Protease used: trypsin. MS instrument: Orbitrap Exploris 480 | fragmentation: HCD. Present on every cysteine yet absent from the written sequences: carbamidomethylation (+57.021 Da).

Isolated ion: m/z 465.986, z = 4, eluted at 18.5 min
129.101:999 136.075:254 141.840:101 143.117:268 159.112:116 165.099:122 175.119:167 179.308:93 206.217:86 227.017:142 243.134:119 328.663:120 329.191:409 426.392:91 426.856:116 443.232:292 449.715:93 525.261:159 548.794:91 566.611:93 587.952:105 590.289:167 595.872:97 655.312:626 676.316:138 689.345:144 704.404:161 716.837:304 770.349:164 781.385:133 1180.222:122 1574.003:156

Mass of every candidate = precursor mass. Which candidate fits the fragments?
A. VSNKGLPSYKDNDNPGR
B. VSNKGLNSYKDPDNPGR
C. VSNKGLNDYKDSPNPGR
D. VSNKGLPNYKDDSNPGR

(B)
The counts of b and y ions that match are 6 for A, 9 for B, 6 for C and 6 for D.

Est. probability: 99%
Matched peaks: {"y6": 655.312, "y3": 329.191, "y13++": 716.837, "y4": 443.232, "Imm-Y": 136.075, "y1": 175.119, "y7": 770.349, "y3++": 165.099, "a2": 159.112, "y16+++": 587.952, "y8++": 449.715}